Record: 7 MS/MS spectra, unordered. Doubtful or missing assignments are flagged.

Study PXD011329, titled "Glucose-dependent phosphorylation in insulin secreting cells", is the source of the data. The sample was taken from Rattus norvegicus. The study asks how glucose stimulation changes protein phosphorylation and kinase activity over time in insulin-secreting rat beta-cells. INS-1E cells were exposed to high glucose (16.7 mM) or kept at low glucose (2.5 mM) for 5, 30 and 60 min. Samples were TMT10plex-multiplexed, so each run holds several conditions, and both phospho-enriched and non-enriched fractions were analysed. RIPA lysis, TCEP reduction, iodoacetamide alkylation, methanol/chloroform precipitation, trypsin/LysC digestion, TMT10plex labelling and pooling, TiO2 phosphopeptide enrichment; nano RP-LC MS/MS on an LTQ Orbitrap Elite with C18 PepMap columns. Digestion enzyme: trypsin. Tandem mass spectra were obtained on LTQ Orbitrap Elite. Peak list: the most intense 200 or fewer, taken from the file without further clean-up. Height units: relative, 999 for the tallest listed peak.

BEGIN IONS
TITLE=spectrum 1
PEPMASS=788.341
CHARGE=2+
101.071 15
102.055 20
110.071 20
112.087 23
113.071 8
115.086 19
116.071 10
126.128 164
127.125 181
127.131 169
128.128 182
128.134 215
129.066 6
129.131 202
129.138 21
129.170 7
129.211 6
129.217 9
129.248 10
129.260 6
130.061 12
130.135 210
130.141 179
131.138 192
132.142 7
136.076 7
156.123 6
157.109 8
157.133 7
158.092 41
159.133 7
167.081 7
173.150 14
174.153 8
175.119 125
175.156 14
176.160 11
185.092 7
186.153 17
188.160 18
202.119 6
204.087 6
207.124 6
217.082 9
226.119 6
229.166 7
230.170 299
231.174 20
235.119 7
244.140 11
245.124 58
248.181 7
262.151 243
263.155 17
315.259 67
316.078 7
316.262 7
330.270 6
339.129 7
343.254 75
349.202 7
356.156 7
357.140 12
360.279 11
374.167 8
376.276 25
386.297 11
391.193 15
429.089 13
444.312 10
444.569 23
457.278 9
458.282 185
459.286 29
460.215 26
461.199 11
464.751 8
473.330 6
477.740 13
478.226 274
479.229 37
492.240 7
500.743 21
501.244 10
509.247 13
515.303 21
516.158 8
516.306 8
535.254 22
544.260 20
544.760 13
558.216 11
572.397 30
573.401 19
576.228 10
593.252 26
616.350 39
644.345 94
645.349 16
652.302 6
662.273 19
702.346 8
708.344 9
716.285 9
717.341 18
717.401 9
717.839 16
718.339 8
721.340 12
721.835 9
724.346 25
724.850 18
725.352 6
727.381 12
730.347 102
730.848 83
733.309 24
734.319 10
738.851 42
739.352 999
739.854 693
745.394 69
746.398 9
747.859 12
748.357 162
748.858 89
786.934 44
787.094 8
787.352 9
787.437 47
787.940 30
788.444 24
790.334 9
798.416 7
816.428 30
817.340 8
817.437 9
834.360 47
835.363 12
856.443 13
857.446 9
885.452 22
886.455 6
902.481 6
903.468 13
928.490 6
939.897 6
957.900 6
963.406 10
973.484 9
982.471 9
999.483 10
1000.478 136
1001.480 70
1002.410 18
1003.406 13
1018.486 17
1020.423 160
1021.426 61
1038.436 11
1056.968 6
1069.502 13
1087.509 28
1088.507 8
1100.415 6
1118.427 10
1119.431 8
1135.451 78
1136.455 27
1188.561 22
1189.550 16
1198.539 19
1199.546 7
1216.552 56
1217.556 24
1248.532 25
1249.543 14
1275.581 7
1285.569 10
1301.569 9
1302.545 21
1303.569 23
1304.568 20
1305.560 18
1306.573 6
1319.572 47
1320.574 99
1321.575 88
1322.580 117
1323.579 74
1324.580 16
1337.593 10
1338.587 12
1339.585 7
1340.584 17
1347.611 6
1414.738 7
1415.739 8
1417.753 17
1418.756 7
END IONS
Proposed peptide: (tmt)-LDGETAS(ph)DSESR
Confidence in the match: almost certain, 99%
Alternative assignments: none in contention
PTMs: a TMT 6/10/11-plex tag on the N-terminus and phosphorylation on S7
Organism: Rattus norvegicus
Fragment annotation: y1 (175.119) | y2 (262.151) | y3 (391.193) | y4 (478.226) | y5 (593.252) | b1 (343.254) | b2 (458.282) | b3 (515.303) | b4 (644.345) | b5 (745.394) | b6 (816.428) | y1-H2O (157.109) | y1-NH3 (158.092) | y2-H2O (244.140) | y2-NH3 (245.124) | y3-NH3 (374.167) | y4-H2O (460.215) | y4-NH3 (461.199) | y5-NH3 (576.228) | y6-H3PO4 (662.273) | y7-H3PO4 (733.309) | y8-H3PO4 (834.360) | y9-H3PO4 (963.406) | y10-H3PO4 (1020.423) | y11-H3PO4 (1135.451) | b5-H2O (727.381) | b6-H2O (798.416) | b7-H3PO4 (885.452) | b8-H3PO4 (1000.478) | b9-H3PO4 (1087.509) | b10-H3PO4 (1216.552) | a1 (315.259) | a4 (616.350) | a5 (717.401) | precursor-H3PO4²⁺ (739.352) | internal-SE (217.082) | imm E (102.055) | imm R-NH3 (112.087) | intact tag (230.170) | tag reporter (126.128) | tag reporter (127.125) | tag reporter (127.131) | tag reporter (128.128) | tag reporter (128.134) | tag reporter (129.131) | tag reporter (129.138) | tag reporter (130.135) | tag reporter (130.141) | tag reporter (131.138) | tag reporter+i (132.142) | intact tag+i (231.174) | y2+i (263.155) | a1+i (316.262) | b2+i (459.286) | y4+i (479.229) | b3+i (516.306) | b4+i (645.349) | precursor-H3PO4²⁺+i (739.854) | b5+i (746.398) | b6+i (817.437) | y8-H3PO4+i (835.363) | b7-H3PO4+i (886.455) | b8-H3PO4+i (1001.480) | y10-H3PO4+i (1021.426) | b9-H3PO4+i (1088.507) | y11-H3PO4+i (1136.455) | b10-H3PO4+i (1217.556)

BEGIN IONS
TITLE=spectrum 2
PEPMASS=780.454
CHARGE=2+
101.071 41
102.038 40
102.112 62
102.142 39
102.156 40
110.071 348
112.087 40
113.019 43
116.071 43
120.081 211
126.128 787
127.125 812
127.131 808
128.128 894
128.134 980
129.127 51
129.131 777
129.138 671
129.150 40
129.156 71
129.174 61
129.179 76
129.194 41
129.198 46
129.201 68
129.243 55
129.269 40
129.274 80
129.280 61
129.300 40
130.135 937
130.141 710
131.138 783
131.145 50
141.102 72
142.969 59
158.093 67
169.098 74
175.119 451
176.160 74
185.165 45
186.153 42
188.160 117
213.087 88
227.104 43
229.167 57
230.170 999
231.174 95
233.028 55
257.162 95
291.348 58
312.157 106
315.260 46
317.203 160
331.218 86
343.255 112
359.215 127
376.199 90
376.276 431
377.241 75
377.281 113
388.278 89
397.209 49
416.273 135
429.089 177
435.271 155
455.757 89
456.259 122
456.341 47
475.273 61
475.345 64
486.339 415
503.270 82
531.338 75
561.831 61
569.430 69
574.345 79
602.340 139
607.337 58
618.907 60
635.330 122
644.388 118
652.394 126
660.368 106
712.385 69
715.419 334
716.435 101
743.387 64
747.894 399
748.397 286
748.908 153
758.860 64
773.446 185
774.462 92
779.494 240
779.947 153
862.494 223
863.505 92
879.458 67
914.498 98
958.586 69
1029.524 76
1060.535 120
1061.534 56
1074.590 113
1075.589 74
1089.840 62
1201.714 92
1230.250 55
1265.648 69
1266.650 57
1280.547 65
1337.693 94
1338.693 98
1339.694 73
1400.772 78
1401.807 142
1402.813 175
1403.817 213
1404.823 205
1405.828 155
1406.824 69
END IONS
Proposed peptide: (tmt)-EGSVLFPDVLVR
Confidence in the match: almost certain, 99%
Alternative assignments: none in contention
PTMs: a TMT 6/10/11-plex tag on the N-terminus
Organism: Rattus norvegicus
Fragment annotation: y1 (175.119) | y4 (486.339) | y8 (958.586) | y11 (1201.714) | b1 (359.215) | b3 (503.270) | b4 (602.340) | b5 (715.419) | b6 (862.494) | b8 (1074.590) | y1-NH3 (158.093) | y2-NH3 (257.162) | a1 (331.218) | a3 (475.273) | a4 (574.345) | internal-PDV (312.157) | imm R-NH3 (112.087) | imm F (120.081) | intact tag (230.170) | tag reporter (126.128) | tag reporter (127.125) | tag reporter (127.131) | tag reporter (128.128) | tag reporter (128.134) | tag reporter (129.127) | tag reporter (129.131) | tag reporter (129.138) | tag reporter (130.135) | tag reporter (130.141) | tag reporter (131.138) | tag reporter (131.145) | intact tag+i (231.174) | b6+i (863.505) | b8+i (1075.589)

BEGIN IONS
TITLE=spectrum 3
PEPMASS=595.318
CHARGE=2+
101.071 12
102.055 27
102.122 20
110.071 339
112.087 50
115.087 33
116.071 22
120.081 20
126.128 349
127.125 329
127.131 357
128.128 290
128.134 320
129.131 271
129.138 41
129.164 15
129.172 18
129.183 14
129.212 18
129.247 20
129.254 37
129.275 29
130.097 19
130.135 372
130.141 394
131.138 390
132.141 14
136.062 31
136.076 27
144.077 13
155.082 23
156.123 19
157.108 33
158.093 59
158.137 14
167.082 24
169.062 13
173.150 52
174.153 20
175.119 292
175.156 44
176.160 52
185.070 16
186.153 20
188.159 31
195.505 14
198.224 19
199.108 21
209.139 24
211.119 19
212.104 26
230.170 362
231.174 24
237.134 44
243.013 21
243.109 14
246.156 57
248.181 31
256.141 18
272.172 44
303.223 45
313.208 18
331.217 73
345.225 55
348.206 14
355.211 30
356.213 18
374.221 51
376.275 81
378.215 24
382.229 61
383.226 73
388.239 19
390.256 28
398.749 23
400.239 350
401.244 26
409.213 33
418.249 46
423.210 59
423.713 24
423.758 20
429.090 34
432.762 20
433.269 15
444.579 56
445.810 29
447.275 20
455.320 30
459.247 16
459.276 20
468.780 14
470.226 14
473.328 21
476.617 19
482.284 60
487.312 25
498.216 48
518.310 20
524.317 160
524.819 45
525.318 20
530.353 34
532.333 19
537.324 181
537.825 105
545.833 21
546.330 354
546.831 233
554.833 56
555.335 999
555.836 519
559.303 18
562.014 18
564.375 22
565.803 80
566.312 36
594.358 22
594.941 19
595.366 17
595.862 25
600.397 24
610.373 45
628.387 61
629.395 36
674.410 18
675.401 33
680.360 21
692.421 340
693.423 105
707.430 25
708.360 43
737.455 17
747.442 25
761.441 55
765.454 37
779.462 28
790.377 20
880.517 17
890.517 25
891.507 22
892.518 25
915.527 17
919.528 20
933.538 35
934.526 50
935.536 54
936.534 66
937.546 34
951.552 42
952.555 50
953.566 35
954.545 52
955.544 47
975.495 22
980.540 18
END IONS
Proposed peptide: (tmt)-TS(ph)PLHVAR
Confidence in the match: almost certain, 99%
Alternative assignments: none in contention
PTMs: a TMT 6/10/11-plex tag on the N-terminus and phosphorylation on S2
Organism: Rattus norvegicus
Fragment annotation: y1 (175.119) | y2 (246.156) | y3 (345.225) | y4 (482.284) | y6 (692.421) | b1 (331.217) | b2 (498.216) | b4 (708.360) | b5²⁺ (423.210) | y1-H2O (157.108) | y1-NH3 (158.093) | y7-H3PO4 (761.441) | b2-H3PO4 (400.239) | b4-H3PO4 (610.373) | b5-H3PO4 (747.442) | b5-H3PO4²⁺ (374.221) | b6-H3PO4²⁺ (423.758) | b7-H3PO4²⁺ (459.276) | a1 (303.223) | a2 (470.226) | a4 (680.360) | precursor-H3PO4²⁺ (546.330) | internal-PLH (348.206) | internal-PLHV (447.275) | internal-PLHVA (518.310) | imm H (110.071) | imm R-NH3 (112.087) | intact tag (230.170) | tag reporter (126.128) | tag reporter (127.125) | tag reporter (127.131) | tag reporter (128.128) | tag reporter (128.134) | tag reporter (129.131) | tag reporter (129.138) | tag reporter (130.135) | tag reporter (130.141) | tag reporter (131.138) | tag reporter+i (132.141) | intact tag+i (231.174) | b2-H3PO4+i (401.244) | b5²⁺+i (423.713) | precursor-H3PO4²⁺+i (546.831) | y6+i (693.423)

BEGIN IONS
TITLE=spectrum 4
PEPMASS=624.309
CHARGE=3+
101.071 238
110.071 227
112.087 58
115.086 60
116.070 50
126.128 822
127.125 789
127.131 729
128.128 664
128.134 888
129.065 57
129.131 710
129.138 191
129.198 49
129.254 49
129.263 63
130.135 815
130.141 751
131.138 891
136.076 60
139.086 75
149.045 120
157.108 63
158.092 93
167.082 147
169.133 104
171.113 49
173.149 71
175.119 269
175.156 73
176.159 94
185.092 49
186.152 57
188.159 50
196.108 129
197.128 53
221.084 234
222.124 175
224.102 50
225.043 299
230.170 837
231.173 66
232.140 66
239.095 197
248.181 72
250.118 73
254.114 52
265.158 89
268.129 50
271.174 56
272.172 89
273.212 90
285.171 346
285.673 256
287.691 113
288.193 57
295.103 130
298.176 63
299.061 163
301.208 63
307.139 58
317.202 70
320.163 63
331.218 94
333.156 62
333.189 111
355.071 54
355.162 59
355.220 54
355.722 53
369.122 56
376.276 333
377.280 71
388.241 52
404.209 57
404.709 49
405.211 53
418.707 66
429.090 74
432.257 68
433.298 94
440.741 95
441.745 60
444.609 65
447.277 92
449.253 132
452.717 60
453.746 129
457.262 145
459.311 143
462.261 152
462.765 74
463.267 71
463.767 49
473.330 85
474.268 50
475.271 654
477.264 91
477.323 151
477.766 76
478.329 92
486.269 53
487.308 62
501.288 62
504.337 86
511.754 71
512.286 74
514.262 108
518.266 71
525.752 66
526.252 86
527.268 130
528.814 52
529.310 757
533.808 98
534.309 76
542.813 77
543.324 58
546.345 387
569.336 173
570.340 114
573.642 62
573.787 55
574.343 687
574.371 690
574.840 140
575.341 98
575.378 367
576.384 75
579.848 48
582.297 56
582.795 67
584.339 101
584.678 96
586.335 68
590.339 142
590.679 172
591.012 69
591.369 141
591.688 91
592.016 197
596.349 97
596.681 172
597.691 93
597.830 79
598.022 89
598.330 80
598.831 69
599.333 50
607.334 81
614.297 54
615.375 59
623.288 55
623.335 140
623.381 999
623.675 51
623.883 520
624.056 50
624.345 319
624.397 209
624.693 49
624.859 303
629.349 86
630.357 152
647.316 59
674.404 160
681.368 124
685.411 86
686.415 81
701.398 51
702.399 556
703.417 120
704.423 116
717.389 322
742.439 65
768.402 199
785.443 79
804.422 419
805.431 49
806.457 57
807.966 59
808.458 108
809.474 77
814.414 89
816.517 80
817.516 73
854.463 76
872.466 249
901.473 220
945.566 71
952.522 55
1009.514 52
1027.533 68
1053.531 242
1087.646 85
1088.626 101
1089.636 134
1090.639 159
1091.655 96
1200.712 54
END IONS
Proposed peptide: (tmt)-TGSVQTS(ph)PSSTPVTGR
Confidence in the match: highly likely, 90%
Alternative assignments: (tmt)-TGSVQT(ph)SPSSTPVTGR (less likely, 10%)
Localization is not certain.
PTMs: a TMT 6/10/11-plex tag on the N-terminus and phosphorylation on S7
Organism: Rattus norvegicus
Fragment annotation (top candidate): y1 (175.119) | y2 (232.140) | y3 (333.189) | y4 (432.257) | y5 (529.310) | y5²⁺ (265.158) | y6 (630.357) | y7 (717.389) | y8 (804.422) | y9 (901.473) | b1 (331.218) | b2 (388.241) | b3 (475.271) | b4 (574.343) | b5 (702.399) | y1-H2O (157.108) | y1-NH3 (158.092) | y5-NH3 (512.286) | b3-H2O (457.262) | b6-H2O (785.443) | b7-H3PO4 (872.466) | a3 (447.277) | a4 (546.345) | a5 (674.404) | internal-TPV (298.176) | imm Q (101.071) | imm R-NH3 (112.087) | intact tag (230.170) | tag reporter (126.128) | tag reporter (127.125) | tag reporter (127.131) | tag reporter (128.128) | tag reporter (128.134) | tag reporter (129.131) | tag reporter (129.138) | tag reporter (130.135) | tag reporter (130.141) | tag reporter (131.138) | intact tag+i (231.173) | y8+i (805.431)

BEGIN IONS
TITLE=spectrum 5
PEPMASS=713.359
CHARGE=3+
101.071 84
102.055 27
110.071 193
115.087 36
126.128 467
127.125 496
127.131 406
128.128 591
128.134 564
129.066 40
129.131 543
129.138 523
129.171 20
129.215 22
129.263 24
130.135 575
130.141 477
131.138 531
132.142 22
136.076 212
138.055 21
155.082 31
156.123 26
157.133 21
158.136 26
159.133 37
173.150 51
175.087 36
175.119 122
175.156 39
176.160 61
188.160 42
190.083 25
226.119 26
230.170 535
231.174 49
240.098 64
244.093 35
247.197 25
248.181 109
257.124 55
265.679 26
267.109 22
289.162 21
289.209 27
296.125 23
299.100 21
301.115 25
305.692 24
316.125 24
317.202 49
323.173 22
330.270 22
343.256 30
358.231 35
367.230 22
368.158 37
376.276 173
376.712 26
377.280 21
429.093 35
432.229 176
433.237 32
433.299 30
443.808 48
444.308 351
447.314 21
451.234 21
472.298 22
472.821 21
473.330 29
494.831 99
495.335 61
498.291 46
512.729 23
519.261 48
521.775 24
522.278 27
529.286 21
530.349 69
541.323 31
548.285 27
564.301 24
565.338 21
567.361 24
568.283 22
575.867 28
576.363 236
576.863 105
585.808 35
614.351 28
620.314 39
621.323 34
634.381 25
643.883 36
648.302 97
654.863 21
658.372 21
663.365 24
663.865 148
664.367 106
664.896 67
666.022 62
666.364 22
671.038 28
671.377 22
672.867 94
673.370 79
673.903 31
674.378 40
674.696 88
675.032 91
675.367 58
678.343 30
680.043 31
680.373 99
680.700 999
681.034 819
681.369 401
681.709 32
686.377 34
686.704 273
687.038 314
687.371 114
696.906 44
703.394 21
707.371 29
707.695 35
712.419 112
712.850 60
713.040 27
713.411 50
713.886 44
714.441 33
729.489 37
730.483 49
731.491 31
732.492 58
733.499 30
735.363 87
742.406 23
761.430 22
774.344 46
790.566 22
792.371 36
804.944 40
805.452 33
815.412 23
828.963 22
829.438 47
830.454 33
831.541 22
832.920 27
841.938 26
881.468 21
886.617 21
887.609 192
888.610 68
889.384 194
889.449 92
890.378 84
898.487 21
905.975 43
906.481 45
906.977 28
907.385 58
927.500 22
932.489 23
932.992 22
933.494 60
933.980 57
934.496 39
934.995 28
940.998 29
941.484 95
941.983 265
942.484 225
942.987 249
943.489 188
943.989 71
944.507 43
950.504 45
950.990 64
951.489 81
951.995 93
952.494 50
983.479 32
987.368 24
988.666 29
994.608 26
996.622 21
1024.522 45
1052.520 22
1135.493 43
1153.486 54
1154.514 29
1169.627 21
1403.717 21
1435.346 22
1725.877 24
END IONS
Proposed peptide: (tmt)-SDSEGS(ph)DYTPGK(tmt)K(tmt)
Confidence in the match: almost certain, 98%
Alternative assignments: none in contention
PTMs: a TMT 6/10/11-plex tag on the N-terminus, phosphorylation on S6, a TMT 6/10/11-plex tag on K12 and a TMT 6/10/11-plex tag on K13
Organism: Rattus norvegicus
Fragment annotation: y1 (376.276) | y4 (887.609) | y4²⁺ (444.308) | y5²⁺ (494.831) | y6²⁺ (576.363) | b1 (317.202) | b2 (432.229) | b3 (519.261) | b4 (648.302) | y6-H2O²⁺ (567.361) | b6-H3PO4 (774.344) | b9-H3PO4 (1153.486) | b12-H3PO4²⁺ (832.920) | a1 (289.209) | precursor-H3PO4³⁺ (680.700) | imm E (102.055) | imm Y (136.076) | intact tag (230.170) | tag reporter (126.128) | tag reporter (127.125) | tag reporter (127.131) | tag reporter (128.128) | tag reporter (128.134) | tag reporter (129.131) | tag reporter (129.138) | tag reporter (130.135) | tag reporter (130.141) | tag reporter (131.138) | tag reporter+i (132.142) | intact tag+i (231.174) | y1+i (377.280) | b2+i (433.237) | y5²⁺+i (495.335) | y6²⁺+i (576.863) | precursor-H3PO4³⁺+i (681.034) | precursor-H3PO4³⁺+2i (681.369) | precursor-H3PO4³⁺+3i (681.709) | y4+i (888.610)

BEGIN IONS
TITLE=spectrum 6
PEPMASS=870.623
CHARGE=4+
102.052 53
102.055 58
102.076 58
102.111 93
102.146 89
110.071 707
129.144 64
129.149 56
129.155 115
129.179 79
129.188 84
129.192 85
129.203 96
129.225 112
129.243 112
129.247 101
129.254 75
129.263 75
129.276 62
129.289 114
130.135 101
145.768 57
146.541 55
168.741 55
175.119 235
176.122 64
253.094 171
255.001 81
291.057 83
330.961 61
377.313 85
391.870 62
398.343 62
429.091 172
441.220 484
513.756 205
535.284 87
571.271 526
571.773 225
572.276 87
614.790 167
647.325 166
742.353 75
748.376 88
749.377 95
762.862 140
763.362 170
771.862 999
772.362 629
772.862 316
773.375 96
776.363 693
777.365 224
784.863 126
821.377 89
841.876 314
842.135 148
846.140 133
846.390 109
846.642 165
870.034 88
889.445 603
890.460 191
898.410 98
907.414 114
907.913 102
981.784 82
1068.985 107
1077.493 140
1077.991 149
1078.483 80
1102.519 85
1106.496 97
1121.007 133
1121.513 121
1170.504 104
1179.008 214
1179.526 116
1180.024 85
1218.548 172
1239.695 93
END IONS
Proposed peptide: (tmt)-GGSSEELHDSPQDS(ph)SDPARPGNEHQDHER
Confidence in the match: about even, 50%
Alternative assignments: (tmt)-GGSSEELHDSPQDSS(ph)DPARPGNEHQDHER (less likely, 30%); (tmt)-GGSSEELHDS(ph)PQDSSDPARPGNEHQDHER (less likely, 5%)
Localization is not certain.
Fragment annotation (top candidate): y1 (175.119) | y3 (441.220) | y6 (821.377) | y13²⁺ (771.862) | b5 (647.325) | b6 (776.363) | b7 (889.445) | b8²⁺ (513.756) | b9²⁺ (571.271) | b10²⁺ (614.790) | b13²⁺ (784.863) | y13-H2O²⁺ (762.862) | y16-H3PO4²⁺ (907.414) | precursor-H3PO4⁴⁺ (846.140) | internal-HD (253.094) | imm E (102.055) | imm H (110.071) | tag reporter (129.144) | tag reporter (130.135) | y1+i (176.122) | b9²⁺+i (571.773) | b9²⁺+2i (572.276) | y13-H2O²⁺+i (763.362) | y13²⁺+i (772.362) | y13²⁺+2i (772.862) | b6+i (777.365) | precursor-H3PO4⁴⁺+i (846.390) | precursor-H3PO4⁴⁺+2i (846.642) | y16-H3PO4²⁺+i (907.913)

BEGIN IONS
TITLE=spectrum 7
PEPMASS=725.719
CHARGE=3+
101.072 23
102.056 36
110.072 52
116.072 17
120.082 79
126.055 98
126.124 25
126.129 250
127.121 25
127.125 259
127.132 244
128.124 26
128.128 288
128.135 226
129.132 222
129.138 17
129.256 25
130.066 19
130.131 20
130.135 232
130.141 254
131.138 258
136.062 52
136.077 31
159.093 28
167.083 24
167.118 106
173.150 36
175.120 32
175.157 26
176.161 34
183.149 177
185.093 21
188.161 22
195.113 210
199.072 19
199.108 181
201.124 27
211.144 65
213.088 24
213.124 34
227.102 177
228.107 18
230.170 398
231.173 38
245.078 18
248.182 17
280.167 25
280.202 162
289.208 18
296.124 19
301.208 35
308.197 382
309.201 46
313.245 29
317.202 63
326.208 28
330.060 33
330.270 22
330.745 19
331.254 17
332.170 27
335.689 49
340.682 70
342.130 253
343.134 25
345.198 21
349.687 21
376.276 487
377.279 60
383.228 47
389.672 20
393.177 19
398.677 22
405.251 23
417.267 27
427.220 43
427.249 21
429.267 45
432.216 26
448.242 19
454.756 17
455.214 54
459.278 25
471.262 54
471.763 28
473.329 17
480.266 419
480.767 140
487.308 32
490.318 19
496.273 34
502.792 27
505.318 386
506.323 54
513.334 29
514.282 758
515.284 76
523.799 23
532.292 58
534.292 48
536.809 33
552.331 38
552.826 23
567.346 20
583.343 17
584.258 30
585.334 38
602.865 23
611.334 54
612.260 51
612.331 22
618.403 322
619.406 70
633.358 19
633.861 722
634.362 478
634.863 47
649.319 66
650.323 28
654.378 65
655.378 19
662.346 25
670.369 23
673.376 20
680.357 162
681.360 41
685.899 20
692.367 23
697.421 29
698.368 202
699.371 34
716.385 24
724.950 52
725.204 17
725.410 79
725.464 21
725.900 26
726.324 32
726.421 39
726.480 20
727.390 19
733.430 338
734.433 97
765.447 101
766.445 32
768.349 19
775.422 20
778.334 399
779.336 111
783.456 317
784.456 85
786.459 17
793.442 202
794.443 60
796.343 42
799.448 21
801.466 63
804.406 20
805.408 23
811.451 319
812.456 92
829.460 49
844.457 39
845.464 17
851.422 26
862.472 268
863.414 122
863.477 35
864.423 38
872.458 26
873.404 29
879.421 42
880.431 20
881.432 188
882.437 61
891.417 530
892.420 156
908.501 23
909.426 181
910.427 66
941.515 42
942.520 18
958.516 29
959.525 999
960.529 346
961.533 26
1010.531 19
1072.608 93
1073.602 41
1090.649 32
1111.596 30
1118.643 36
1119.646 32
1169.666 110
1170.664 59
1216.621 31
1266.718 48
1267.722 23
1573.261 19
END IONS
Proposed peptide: (tmt)-SQS(ph)PSLPPLPEDLEK(tmt)
Confidence in the match: almost certain, 99%
Alternative assignments: none in contention
PTMs: a TMT 6/10/11-plex tag on the N-terminus, phosphorylation on S3 and a TMT 6/10/11-plex tag on K15
Organism: Rattus norvegicus
Fragment annotation: y1 (376.276) | y2 (505.318) | y3 (618.403) | y4 (733.430) | y5 (862.472) | y6 (959.525) | y6²⁺ (480.266) | y7 (1072.608) | y7²⁺ (536.809) | y8 (1169.666) | y8²⁺ (585.334) | y9 (1266.718) | y9²⁺ (633.861) | b1 (317.202) | b3 (612.260) | b5 (796.343) | b6 (909.426) | b9 (1216.621) | y2-H2O (487.308) | y5-H2O (844.457) | y6-H2O (941.515) | y6-H2O²⁺ (471.262) | b2-H2O (427.249) | b3-H3PO4 (514.282) | b4-H3PO4 (611.334) | b5-H3PO4 (698.368) | b5-H2O (778.334) | b6-H3PO4 (811.451) | b6-H2O (891.417) | b7-H3PO4 (908.501) | b9-H3PO4 (1118.643) | a1 (289.208) | a2 (417.267) | a5 (768.349) | a6 (881.432) | internal-PS-H2O (167.083) | internal-PP-CO (167.118) | internal-LP-CO (183.149) | internal-PS (185.093) | internal-PP (195.113) | internal-PE-CO (199.108) | internal-SL (201.124) | internal-LP (211.144) | internal-PE (227.102) | internal-ED (245.078) | internal-LPP (308.197) | internal-PED (342.130) | internal-PPLP (405.251) | internal-LPED (455.214) | internal-PPLPE (534.292) | internal-PEDLE (584.258) | internal-PPLPED (649.319) | imm Q (101.072) | imm E (102.056) | intact tag (230.170) | tag reporter (126.124) | tag reporter (126.129) | tag reporter (127.121) | tag reporter (127.125) | tag reporter (127.132) | tag reporter (128.124) | tag reporter (128.128) | tag reporter (128.135) | tag reporter (129.132) | tag reporter (129.138) | tag reporter (130.131) | tag reporter (130.135) | tag reporter (130.141) | tag reporter (131.138) | internal-PE+i (228.107) | intact tag+i (231.173) | internal-LPP+i (309.201) | internal-PED+i (343.134) | y1+i (377.279) | y6-H2O²⁺+i (471.763) | y6²⁺+i (480.767) | y2+i (506.323) | b3-H3PO4+i (515.284) | y3+i (619.406) | y9²⁺+i (634.362) | y9²⁺+2i (634.863) | internal-PPLPED+i (650.323) | b5-H3PO4+i (699.371) | y4+i (734.433) | b5-H2O+i (779.336) | b6-H3PO4+i (812.456) | y5-H2O+i (845.464) | y5+i (863.477) | a6+i (882.437) | b6-H2O+i (892.420) | b6+i (910.427) | y6-H2O+i (942.520) | y6+i (960.529) | y6+2i (961.533) | y7+i (1073.602) | b9-H3PO4+i (1119.646) | y8+i (1170.664) | y9+i (1267.722)